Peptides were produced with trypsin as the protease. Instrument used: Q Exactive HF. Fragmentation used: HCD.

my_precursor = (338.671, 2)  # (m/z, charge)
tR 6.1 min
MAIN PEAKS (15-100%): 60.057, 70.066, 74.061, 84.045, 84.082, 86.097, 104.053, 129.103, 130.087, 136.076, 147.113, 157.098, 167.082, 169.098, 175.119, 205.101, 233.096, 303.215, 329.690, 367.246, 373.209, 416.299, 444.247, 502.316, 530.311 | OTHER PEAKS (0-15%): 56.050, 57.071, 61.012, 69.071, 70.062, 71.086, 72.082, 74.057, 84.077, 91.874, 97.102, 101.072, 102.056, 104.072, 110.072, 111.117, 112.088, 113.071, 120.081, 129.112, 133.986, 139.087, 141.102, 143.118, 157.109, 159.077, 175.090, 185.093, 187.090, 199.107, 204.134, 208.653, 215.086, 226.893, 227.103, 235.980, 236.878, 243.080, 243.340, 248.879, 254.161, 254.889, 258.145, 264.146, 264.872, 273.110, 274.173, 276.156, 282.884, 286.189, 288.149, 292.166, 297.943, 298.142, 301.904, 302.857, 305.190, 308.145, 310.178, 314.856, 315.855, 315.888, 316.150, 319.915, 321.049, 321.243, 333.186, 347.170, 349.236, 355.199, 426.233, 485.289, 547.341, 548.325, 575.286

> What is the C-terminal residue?
S (serine).

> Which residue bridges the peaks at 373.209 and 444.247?
Between the peaks lies a gap of 71.038, matching alanine (A), for which the residue mass is 71.037.

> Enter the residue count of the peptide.
It has 7 residues.

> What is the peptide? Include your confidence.
#1 TMAPVAS (highly likely, 95%)

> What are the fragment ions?
276.156  y3+
373.209  y4+
444.247  y5+
575.286  y6+
233.096  b2+
159.077  y2-H2O+
258.145  y3-H2O+
355.199  y4-H2O+
426.233  y5-H2O+
215.086  b2-H2O+
74.061  a1+
205.101  a2+
70.066  immonium P
72.082  immonium V
104.053  immonium M

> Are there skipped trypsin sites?
None.

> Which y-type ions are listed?
y3, y4, y5 and y6.